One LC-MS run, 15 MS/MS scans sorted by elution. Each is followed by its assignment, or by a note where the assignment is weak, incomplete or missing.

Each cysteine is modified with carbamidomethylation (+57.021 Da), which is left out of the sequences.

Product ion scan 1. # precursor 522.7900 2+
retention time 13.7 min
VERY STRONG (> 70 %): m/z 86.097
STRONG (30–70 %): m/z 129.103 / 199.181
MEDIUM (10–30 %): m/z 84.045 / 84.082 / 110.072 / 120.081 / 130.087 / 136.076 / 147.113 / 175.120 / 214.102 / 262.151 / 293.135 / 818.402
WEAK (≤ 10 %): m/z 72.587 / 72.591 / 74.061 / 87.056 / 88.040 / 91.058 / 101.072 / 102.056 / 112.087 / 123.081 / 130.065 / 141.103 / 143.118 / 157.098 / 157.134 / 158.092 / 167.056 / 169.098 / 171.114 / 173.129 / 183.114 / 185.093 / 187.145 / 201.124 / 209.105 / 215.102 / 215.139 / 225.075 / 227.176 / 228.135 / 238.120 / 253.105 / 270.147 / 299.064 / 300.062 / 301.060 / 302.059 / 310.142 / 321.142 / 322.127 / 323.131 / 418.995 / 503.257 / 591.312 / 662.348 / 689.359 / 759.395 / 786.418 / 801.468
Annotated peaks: 84.045 is imm(E-H2O); 86.097 is imm(L/I); 101.072 is imm(Q); 102.056 is imm(E); 112.087 is imm(R-NH3); 158.092 is y1-NH3; 175.120 is y1; 199.181 is a2; 227.176 is b2; 503.257 is y4; 689.359 is y6; 818.402 is y7
Leading candidate: LIESVAQER
Est. probability: 95%

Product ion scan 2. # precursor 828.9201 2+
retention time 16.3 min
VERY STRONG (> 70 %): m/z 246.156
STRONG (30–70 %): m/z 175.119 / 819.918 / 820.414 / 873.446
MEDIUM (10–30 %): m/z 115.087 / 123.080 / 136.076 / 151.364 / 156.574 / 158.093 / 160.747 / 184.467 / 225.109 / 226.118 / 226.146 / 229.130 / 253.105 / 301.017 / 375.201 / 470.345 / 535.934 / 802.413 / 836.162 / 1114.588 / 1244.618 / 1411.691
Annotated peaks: 158.093 is y1-NH3; 175.119 is y1; 229.130 is y2-NH3; 246.156 is y2; 375.201 is y3; 802.413 is y7; 819.918 is p-H2O²⁺; 820.414 is p-NH3²⁺; 873.446 is y8; 1114.588 is y10; 1411.691 is b12
Leading candidate: QEREQLAANLEEAR
Est. probability: 90%

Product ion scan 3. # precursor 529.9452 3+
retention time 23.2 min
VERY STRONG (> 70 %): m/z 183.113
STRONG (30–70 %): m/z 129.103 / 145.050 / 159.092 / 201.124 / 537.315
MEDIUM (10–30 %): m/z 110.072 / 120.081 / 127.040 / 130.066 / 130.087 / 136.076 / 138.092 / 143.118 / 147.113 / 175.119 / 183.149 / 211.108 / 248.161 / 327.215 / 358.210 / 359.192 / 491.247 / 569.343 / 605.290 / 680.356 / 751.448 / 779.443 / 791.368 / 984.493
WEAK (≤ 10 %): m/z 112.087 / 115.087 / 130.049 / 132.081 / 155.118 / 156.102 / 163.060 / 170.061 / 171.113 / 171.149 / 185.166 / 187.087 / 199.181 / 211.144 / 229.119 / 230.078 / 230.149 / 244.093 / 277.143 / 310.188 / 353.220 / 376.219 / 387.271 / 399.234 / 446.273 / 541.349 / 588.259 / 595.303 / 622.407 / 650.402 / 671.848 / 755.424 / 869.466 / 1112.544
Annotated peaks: 112.087 is imm(R-NH3); 129.103 is y1-H2O; 130.087 is y1-NH3; 143.118 is int GL-CO; 147.113 is y1; 159.092 is imm(W); 171.113 is int GL; 201.124 is a2; 211.108 is b2-H2O; 229.119 is b2; 230.078 is int ND; 230.149 is y2-H2O; 244.093 is int DQ; 248.161 is y2; 327.215 is int GLR; 358.210 is y3-H2O; 359.192 is y3-NH3; 376.219 is y3; 399.234 is b7²⁺; 491.247 is y4; 537.315 is b5-H2O; 588.259 is y5-NH3; 595.303 is y9²⁺; 605.290 is y5; 650.402 is b6-H2O; 671.848 is y11-NH3²⁺; 680.356 is y11²⁺; 779.443 is b7-H2O; 791.368 is y6
Leading candidate: EVGLRLEWNDQTK
Est. probability: 99%

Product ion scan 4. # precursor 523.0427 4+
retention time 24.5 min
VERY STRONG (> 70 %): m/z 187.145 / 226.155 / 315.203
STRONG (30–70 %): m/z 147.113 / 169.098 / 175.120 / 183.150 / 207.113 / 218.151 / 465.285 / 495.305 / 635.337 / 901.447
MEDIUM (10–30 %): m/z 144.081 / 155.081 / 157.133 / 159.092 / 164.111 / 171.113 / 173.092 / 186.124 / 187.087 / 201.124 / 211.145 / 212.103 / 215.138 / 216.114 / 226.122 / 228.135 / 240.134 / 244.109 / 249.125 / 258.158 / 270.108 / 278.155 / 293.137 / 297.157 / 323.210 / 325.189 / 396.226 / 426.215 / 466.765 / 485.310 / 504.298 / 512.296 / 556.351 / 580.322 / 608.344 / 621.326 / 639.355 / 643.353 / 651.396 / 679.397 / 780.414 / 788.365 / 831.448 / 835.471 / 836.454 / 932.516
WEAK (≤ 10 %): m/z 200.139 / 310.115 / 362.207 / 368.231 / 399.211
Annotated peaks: 200.139 is y2-H2O; 201.124 is y2-NH3; 218.151 is y2; 315.203 is y3; 556.351 is y6; 651.396 is y14²⁺; 788.365 is b6; 831.448 is b16²⁺; 901.447 is b7
Leading candidate: YGYKEFLPKPAAPAGAIPKA
Est. probability: 90%

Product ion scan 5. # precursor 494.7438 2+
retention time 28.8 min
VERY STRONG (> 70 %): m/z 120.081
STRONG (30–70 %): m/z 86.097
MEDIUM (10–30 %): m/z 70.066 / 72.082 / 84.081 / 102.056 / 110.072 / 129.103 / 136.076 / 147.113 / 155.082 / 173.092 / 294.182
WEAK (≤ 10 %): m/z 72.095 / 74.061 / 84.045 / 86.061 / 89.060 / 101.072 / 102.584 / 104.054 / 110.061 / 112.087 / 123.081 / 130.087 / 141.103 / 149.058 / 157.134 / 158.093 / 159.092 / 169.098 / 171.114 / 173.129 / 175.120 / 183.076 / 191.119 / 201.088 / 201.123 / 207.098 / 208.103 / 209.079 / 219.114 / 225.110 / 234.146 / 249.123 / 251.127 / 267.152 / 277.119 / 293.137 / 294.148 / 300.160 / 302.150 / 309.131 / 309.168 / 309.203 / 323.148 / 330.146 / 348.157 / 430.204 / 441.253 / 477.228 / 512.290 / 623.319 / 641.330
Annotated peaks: 84.045 is imm(E-H2O); 84.081 is imm(K-NH3); 102.056 is a1; 120.081 is imm(F); 129.103 is y1-H2O; 130.087 is y1-NH3; 147.113 is y1; 173.092 is a2; 183.076 is b2-H2O; 191.119 is int AF-CO; 201.088 is b2; 219.114 is int AF; 249.123 is int FE-CO; 277.119 is int FE; 294.182 is y2; 330.146 is b3-H2O; 348.157 is b3; 441.253 is y3; 512.290 is y4; 623.319 is y5-H2O; 641.330 is y5
Leading candidate: EAFEAFFK
Est. probability: 99%

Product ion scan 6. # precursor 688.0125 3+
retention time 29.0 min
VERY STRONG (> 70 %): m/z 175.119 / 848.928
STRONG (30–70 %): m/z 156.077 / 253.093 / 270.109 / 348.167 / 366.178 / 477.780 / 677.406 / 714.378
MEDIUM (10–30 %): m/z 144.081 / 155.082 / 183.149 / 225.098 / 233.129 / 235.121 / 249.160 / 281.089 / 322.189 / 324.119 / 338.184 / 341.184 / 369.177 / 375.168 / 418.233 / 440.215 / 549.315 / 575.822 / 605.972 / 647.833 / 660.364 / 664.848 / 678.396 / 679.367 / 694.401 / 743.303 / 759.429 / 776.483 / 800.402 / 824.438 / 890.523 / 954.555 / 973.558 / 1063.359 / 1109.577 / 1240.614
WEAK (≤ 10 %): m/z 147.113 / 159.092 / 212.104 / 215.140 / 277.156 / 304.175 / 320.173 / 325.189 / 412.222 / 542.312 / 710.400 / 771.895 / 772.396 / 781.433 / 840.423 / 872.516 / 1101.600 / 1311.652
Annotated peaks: 155.082 is int PG; 175.119 is y1; 225.098 is int DH-CO; 235.121 is int HP; 253.093 is int DH; 270.109 is int PGD; 320.173 is int YR; 338.184 is a3; 348.167 is b3-H2O; 366.178 is b3; 369.177 is int PGDV; 440.215 is int PGDVA; 477.780 is y7²⁺; 664.848 is y11²⁺; 694.401 is y5; 714.378 is y12²⁺; 771.895 is y13²⁺; 772.396 is y13²⁺ isotope; 800.402 is y14²⁺; 824.438 is y6-NH3; 840.423 is y15-NH3²⁺; 848.928 is y15²⁺; 954.555 is y7; 1109.577 is y9-NH3; 1240.614 is y10-NH3; 1311.652 is y11-NH3
Leading candidate: LDHPGDVAMGDLFTVYRR
Est. probability: 90%

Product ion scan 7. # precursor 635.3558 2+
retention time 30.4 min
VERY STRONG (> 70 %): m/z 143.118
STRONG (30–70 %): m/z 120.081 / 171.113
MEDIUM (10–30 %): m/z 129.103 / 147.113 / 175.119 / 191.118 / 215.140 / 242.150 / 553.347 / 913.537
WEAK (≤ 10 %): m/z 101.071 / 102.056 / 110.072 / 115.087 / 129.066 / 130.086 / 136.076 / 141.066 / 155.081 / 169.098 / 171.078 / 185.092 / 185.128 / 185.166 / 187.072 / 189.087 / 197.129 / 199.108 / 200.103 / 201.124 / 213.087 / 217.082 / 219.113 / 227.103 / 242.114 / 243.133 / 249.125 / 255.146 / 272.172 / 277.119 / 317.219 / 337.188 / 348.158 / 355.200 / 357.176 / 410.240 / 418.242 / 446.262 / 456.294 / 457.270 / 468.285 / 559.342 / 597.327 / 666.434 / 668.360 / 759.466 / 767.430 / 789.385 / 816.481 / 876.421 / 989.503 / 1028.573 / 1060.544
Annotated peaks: 102.056 is imm(E); 129.103 is y1-H2O; 130.086 is y1-NH3; 143.118 is a2; 147.113 is y1; 155.081 is int PG; 171.113 is b2; 185.092 is int DP-CO; 185.128 is int IA; 187.072 is int AD; 201.124 is int SL; 213.087 is int DP; 215.140 is int LE-CO; 242.114 is int PGS; 242.150 is b3; 243.133 is int LE; 317.219 is y3; 355.200 is int PGSL; 357.176 is b4; 446.262 is y4; 457.270 is y9²⁺; 468.285 is int PGSLL; 559.342 is y5; 597.327 is int PGSLLE; 759.466 is y7; 816.481 is y8; 913.537 is y9; 1028.573 is y10
Leading candidate: GIADPGSLLEAVK
Est. probability: 99%

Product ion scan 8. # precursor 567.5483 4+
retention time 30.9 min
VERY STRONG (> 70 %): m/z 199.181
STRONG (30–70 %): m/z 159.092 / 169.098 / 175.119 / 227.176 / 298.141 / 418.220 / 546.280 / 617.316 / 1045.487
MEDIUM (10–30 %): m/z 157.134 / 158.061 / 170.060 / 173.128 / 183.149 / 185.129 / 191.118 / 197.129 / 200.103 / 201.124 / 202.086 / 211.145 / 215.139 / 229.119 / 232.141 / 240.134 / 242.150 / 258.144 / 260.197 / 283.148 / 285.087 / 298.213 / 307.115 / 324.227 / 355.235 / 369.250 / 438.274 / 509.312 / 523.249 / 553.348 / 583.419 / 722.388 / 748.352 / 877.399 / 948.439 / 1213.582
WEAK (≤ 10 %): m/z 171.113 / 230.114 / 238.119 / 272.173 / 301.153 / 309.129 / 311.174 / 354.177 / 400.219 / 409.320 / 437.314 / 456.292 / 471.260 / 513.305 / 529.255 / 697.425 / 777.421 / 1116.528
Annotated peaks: 157.134 is int IA-CO; 159.092 is imm(W); 169.098 is int PA; 171.113 is int AV; 175.119 is y1; 185.129 is int IA; 199.181 is a2; 200.103 is int AQ; 227.176 is b2; 230.114 is int SAA; 232.141 is y2; 240.134 is int APA; 242.150 is int AAV; 258.144 is int AVS; 298.141 is int PAE; 298.213 is b3; 301.153 is int SAAA; 355.235 is int IAAV; 369.250 is b4; 418.220 is y3; 523.249 is y9²⁺; 529.255 is y4-NH3; 546.280 is y4; 617.316 is y5; 697.425 is b8; 748.352 is y6; 877.399 is y7; 948.439 is y8; 1045.487 is y9; 1116.528 is y10; 1213.582 is y11
Leading candidate: IIAAVSAAAQGTPAPAEMAQWGR
Est. probability: 99%

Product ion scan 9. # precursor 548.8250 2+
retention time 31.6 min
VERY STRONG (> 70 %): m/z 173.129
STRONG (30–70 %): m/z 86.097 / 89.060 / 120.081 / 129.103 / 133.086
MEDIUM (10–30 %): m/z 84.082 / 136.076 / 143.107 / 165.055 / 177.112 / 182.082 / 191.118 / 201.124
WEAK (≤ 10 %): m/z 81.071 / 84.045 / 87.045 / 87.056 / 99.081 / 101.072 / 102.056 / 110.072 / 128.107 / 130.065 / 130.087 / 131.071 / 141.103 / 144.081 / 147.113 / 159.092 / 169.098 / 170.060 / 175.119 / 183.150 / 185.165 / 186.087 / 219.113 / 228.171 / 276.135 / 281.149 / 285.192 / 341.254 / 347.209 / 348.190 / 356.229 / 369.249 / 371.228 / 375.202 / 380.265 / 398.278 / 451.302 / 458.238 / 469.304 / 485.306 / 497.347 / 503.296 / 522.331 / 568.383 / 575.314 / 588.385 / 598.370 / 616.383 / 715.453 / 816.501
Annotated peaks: 84.082 is imm(K-NH3); 86.097 is imm(L/I); 120.081 is imm(F); 136.076 is imm(Y); 173.129 is a2; 182.082 is y1; 191.118 is int FA-CO; 201.124 is b2; 219.113 is int FA; 228.171 is int VK; 276.135 is int FAG; 281.149 is y2; 285.192 is int GVK; 341.254 is int VKL; 348.190 is b3; 356.229 is int AGVK; 375.202 is int FAGV; 398.278 is int GVKL; 458.238 is b5-H2O; 522.331 is y4; 575.314 is b6; 816.501 is b8
Leading candidate: SIFAGVKLVY
Est. probability: 98%

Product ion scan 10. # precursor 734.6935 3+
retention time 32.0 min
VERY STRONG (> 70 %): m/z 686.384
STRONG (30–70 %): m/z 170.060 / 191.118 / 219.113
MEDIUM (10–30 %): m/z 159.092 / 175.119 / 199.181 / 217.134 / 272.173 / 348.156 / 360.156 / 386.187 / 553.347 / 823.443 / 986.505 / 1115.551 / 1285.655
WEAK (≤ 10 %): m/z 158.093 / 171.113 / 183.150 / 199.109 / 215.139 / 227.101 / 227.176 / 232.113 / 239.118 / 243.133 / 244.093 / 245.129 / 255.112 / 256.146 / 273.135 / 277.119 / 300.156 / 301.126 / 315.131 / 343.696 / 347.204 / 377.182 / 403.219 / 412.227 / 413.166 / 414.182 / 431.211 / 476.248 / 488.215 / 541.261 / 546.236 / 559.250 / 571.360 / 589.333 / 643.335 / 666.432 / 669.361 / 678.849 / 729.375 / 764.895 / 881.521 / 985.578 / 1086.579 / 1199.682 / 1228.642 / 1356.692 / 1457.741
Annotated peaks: 158.093 is y1-NH3; 159.092 is imm(W); 171.113 is int GL; 175.119 is y1; 215.139 is int LE-CO; 217.134 is int PF-CO; 243.133 is int LE; 244.093 is int DQ; 245.129 is int PF; 256.146 is a2; 300.156 is int GLE; 315.131 is int DQA; 343.696 is y6²⁺; 347.204 is y3; 360.156 is int PFD; 412.227 is y7²⁺; 431.211 is b3; 476.248 is y4; 488.215 is int PFDQ; 546.236 is b4; 559.250 is int PFDQA; 589.333 is y5; 643.335 is y11²⁺; 669.361 is y6-NH3; 678.849 is y12²⁺; 686.384 is y6; 729.375 is y13²⁺; 764.895 is y14²⁺; 823.443 is y7; 986.505 is y8; 1115.551 is y9; 1228.642 is y10; 1285.655 is y11; 1356.692 is y12; 1457.741 is y13
Leading candidate: WPFDQATAGLEYHPIETAR
Est. probability: 99%

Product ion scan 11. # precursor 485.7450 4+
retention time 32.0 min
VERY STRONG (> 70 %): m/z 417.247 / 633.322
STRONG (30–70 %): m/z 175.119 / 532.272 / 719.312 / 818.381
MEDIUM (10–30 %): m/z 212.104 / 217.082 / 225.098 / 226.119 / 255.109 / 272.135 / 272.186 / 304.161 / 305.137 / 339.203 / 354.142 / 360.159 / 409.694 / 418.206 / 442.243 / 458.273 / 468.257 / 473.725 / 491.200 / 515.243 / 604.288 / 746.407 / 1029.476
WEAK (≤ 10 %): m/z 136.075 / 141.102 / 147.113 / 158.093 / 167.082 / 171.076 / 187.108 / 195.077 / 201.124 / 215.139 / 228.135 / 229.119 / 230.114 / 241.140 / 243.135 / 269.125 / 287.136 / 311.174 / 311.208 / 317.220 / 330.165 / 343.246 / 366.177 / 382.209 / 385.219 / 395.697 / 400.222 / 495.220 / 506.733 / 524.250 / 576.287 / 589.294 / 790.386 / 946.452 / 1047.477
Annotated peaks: 158.093 is y1-NH3; 175.119 is y1; 201.124 is int ID-CO; 212.104 is int QT-H2O; 215.139 is int IT; 217.082 is int TD; 225.098 is b2; 228.135 is int VQ; 229.119 is int ID; 230.114 is int QT; 243.135 is int LE; 287.136 is y2-NH3; 304.161 is y2; 330.165 is int ITD; 354.142 is b3; 360.159 is b6²⁺; 366.177 is int HID; 400.222 is y3-NH3; 409.694 is b7²⁺; 417.247 is y3; 473.725 is b8²⁺; 491.200 is b4; 495.220 is int EHID; 515.243 is y4-NH3; 524.250 is b9²⁺; 532.272 is y4; 576.287 is a5; 604.288 is b5; 633.322 is y5; 719.312 is b6; 746.407 is y6; 790.386 is a7; 818.381 is b7; 946.452 is b8; 1029.476 is b9-H2O; 1047.477 is b9
Leading candidate: SHEHIDVQTFITDLER
Est. probability: 99%

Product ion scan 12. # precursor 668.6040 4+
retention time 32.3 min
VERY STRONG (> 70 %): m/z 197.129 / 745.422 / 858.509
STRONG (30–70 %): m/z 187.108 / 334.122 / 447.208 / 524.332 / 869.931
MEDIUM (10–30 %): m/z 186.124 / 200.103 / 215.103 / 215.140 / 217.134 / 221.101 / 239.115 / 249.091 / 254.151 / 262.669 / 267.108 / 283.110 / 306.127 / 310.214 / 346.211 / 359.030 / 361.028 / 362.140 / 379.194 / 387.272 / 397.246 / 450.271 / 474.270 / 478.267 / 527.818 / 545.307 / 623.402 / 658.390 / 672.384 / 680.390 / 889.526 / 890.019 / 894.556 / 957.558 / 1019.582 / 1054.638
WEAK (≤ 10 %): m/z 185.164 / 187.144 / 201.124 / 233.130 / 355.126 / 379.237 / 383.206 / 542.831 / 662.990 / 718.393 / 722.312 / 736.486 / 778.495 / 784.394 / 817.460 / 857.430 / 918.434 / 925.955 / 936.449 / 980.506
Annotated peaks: 187.108 is a2; 215.103 is b2; 262.669 is y4²⁺; 362.140 is b3; 383.206 is int RPE; 387.272 is y3; 524.332 is y4; 623.402 is y5; 736.486 is y6; 889.526 is y16²⁺; 894.556 is y8; 1019.582 is y18²⁺
Leading candidate: DVM[Oxidation]TGNPYSVRPETTLGTLVHVLR
Est. probability: 90%

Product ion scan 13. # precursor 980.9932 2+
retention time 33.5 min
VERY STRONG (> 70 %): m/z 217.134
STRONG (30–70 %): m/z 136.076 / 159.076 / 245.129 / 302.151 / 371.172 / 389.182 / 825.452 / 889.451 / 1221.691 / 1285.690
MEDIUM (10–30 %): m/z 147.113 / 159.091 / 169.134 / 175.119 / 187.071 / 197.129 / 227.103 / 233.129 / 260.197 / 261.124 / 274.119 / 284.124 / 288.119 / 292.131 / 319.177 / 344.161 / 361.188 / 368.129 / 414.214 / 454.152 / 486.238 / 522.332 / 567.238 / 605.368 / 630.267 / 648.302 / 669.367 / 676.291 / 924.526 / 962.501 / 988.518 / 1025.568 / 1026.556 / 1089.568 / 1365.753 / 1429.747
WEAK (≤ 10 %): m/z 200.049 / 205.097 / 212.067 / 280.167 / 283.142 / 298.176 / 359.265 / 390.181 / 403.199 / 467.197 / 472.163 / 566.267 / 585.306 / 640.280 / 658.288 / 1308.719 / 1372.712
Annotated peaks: 136.076 is imm(Y); 147.113 is y1; 159.076 is b2; 260.197 is y2; 274.119 is int FGS-H2O; 280.167 is int PVT-H2O; 284.124 is int GEP; 288.119 is b3; 292.131 is int FGS; 298.176 is int PVT; 302.151 is int PFG; 359.265 is y3; 368.129 is int GYM[Oxidation]; 389.182 is int PFGS; 467.197 is int VGYM[Oxidation]; 486.238 is int PFGSP; 522.332 is y4; 585.306 is int PFGSPV; 605.368 is y5-CH4SO; 648.302 is a7; 658.288 is b7-H2O; 669.367 is y5; 676.291 is b7; 825.452 is y7-CH4SO; 889.451 is y7; 924.526 is y8-CH4SO; 988.518 is y8; 1025.568 is y9-CH4SO; 1089.568 is y9; 1221.691 is y11-CH4SO; 1285.690 is y11; 1308.719 is y12-CH4SO; 1365.753 is y13-CH4SO; 1372.712 is y12; 1429.747 is y13
Leading candidate: TGEPFGSPVTVGYM[Oxidation]YVLK
Est. probability: 99%

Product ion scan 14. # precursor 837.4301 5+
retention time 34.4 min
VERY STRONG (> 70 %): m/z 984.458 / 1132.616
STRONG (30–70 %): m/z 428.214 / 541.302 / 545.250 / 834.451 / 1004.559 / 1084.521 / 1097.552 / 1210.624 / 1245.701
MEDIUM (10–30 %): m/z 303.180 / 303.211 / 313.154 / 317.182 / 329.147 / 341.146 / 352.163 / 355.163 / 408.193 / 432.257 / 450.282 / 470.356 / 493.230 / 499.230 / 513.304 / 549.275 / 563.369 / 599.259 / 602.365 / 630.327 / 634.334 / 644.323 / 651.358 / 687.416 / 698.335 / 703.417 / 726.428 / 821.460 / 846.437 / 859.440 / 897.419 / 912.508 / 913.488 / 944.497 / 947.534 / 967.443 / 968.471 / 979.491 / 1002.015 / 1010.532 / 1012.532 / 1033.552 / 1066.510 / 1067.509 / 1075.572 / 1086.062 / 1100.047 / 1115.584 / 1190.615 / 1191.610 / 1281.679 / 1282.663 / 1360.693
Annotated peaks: 329.147 is int AEQ; 355.163 is int PEQ; 408.193 is y3; 493.230 is b9²⁺; 545.250 is y4; 549.275 is y10-H2O²⁺; 599.259 is b5; 630.327 is int PEQFK; 634.334 is b6-CH4SO; 644.323 is y5; 698.335 is b6; 897.419 is y8-H2O; 967.443 is b9-H2O; 984.458 is y9-H2O; 1066.510 is b10-H2O; 1067.509 is b10-NH3; 1084.521 is b10; 1097.552 is y10-H2O; 1210.624 is y11-H2O; 1281.679 is y12-H2O; 1282.663 is y12-NH3
Leading candidate: M[Oxidation]NTVHVGETVPEQFKLDLKAEQEMLALLSDGVVHCTK
Est. probability: 60%

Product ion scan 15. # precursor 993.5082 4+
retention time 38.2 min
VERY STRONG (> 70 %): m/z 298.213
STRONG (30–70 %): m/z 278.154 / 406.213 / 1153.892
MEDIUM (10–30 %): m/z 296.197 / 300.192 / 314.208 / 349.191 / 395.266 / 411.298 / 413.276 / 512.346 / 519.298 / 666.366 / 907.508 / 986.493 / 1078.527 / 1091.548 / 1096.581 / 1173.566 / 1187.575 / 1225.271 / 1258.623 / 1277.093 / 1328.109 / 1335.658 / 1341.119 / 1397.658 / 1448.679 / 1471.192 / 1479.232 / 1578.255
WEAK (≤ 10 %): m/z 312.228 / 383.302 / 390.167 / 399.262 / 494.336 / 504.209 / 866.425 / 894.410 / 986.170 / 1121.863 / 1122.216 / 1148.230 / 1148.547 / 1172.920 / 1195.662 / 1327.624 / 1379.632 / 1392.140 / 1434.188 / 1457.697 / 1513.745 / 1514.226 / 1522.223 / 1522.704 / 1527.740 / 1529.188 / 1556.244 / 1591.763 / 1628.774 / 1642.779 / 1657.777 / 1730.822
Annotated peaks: 278.154 is y2; 296.197 is int VIT-H2O; 298.213 is b3; 312.228 is int VVI; 314.208 is int VIT; 349.191 is y3; 383.302 is a4; 390.167 is int PEY; 406.213 is y4; 411.298 is b4; 413.276 is int VVIT; 494.336 is b5-H2O; 504.209 is int PEYN; 512.346 is b5; 519.298 is y5; 666.366 is y6; 907.508 is y9; 1078.527 is y28³⁺; 1091.548 is y19²⁺; 1153.892 is y30³⁺; 1187.575 is y31³⁺; 1225.271 is y32³⁺; 1335.658 is y13
Leading candidate: VVVITPEYNPTAYRADYWMPLRPESDGALFLGAMK
Est. probability: 90%

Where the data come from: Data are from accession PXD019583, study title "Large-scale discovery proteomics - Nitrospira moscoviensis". The sample under study is from Nitrospira moscoviensis. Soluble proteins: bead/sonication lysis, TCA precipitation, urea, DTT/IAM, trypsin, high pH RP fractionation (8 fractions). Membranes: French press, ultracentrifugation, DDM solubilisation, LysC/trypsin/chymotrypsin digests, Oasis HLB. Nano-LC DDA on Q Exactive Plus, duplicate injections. Conditions of this sample: strain: M-1; genome: NZ_CP011801.1; material: cells; medium: NOB mineral salts medium with nitrite; setting: membrane bioreactor, steady state; extract: membrane protein fraction (DDM solubilised). Digestion: trypsin.